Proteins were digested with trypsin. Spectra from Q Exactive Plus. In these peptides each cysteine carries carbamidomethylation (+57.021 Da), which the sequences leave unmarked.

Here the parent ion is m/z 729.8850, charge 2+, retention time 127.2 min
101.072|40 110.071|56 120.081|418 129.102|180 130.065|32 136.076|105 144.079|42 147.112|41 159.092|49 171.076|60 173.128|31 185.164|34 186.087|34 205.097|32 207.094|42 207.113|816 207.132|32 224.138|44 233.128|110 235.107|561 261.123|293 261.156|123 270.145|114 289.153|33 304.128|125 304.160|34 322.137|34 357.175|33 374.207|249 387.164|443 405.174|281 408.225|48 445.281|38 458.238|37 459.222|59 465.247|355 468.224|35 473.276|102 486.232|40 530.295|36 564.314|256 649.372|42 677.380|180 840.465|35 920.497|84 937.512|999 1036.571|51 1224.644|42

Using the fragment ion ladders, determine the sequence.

Charge 2+ and m/z 729.8850 put the neutral mass of the precursor at 1457.755 Da.

y series | from C-terminus | start H2O + H+ (19.018):
y1 147.112: +128.094 = K
y2 261.156: +114.044 = N
y3 408.225: +147.069 = F
y4 465.247: +57.022 = G
y5 564.314: +99.067 = V
y7 840.465: +276.151 = a gap consistent with L/I + Y
y8 937.512: +97.047 = P
y9 1036.571: +99.059 = V
y11 1224.644: +188.073 = a gap consistent with G + M, or S + T
From the final y ion to the whole peptide (MH+): 234.12 = a gap consistent with A + Y, or F + S, or H + P

b-ion ladder, read starting at the N-terminus, from a single proton (1.007):
b2 235.107: +234.100 = a gap consistent with A + Y, or F + S, or H + P
b3 322.137: +87.030 = S

b 322.137 plus y 1036.571 differs from the neutral mass plus two protons by 101.06 = T

These steps get as far as [gap 234.100]STVP[gap 276.151]VGFNK, leaving the gaps open.

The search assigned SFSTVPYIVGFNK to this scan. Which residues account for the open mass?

234.100 = SF (calculated 234.100)
276.151 = YI (calculated 276.147)
Peptide mass: 1457.755 Da (calculated).

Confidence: 99%
Matched peaks:
937.512 y8
207.113 a2
235.107 b2
120.081 immonium F
465.247 y4
261.123 PY internal
405.174 b4-H2O
564.314 y5
374.207 PYI internal
129.102 y1-H2O
304.128 b3-H2O
261.156 y2
233.128 PY-CO internal
136.076 immonium Y
473.276 VPYI internal
920.497 y8-NH3
1036.571 y9
408.225 y3
1224.644 y11
147.112 y1
530.295 PYIVG internal
840.465 y7
322.137 b3
205.097 GF internal